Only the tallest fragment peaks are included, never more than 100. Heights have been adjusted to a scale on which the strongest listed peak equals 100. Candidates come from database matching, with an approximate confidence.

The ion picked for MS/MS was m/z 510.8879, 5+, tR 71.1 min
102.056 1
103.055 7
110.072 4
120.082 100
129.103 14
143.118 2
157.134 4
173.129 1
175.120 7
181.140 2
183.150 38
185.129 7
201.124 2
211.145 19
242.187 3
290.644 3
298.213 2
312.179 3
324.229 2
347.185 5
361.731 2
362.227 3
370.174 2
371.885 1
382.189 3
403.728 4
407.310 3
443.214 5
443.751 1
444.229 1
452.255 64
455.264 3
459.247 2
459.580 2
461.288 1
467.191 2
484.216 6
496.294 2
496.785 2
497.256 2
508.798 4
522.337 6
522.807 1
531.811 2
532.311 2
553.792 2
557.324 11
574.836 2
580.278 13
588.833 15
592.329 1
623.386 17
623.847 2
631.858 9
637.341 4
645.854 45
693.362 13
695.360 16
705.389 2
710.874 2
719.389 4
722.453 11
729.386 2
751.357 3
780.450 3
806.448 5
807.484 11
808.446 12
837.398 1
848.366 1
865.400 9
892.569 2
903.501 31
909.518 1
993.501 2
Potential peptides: {"LAIKPFHPSANNFPIPLLHMHR": "confident, 99%"}
Chemical formula: C120H184N34O26S
Theoretical neutral mass: 2549.3842 Da
Precursor mass error: +7.4 ppm
Explained intensity: 74%
Protein's organism: Homo sapiens
Observed mass: 2549.403 Da
Order taken from the database: L1-A2, K4-H7, P8-S9, H19-M20
Marked peaks: 175.120 -> y1, 312.179 -> y2, 580.278 -> y4, 290.644 -> y4^2, 693.362 -> y5, 347.185 -> y5^2, 806.448 -> y6, 403.728 -> y6^2, 903.501 -> y7, 452.255 -> y7^2, 508.798 -> y8^2, 557.324 -> y9^2, 371.885 -> y9^3, 185.129 -> b2, 298.213 -> b3, 807.484 -> b7, 496.294 -> b9^2, 531.811 -> b10^2, 588.833 -> b11^2, 645.854 -> b12^2, 719.389 -> b13^2, 522.807 -> b10-18^2, 637.341 -> b12-17^2, 710.874 -> b13-17^2, 157.134 -> a2, 183.150 -> internal PI-28, 211.145 -> internal PI, 242.187 -> internal IK, 324.229 -> internal IPL, 370.174 -> internal PSAN, 382.189 -> internal PFH, 455.264 -> internal FPIP, 461.288 -> internal PLLH, 484.216 -> internal PSANN, 592.329 -> internal PLLHM, 729.386 -> internal PLLHMH, 110.072 -> imm(H), 120.082 -> imm(F), 532.311 -> b10^2 iso1

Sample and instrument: The sample derives from Homo sapiens. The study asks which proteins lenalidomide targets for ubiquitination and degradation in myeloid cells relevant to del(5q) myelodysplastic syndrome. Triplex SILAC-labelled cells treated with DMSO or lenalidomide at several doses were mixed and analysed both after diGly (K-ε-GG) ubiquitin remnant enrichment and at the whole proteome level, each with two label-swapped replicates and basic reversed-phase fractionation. Experimental condition: extract: whole proteome; method: triplex SILAC (light/medium/heavy), basic reversed-phase fractionation, Q Exactive; silac mix: light DMSO, medium lenalidomide 1 uM, heavy lenalidomide 10 uM; fraction: 14. enzyme=trypsin. The spectra were recorded with HCD fragmentation.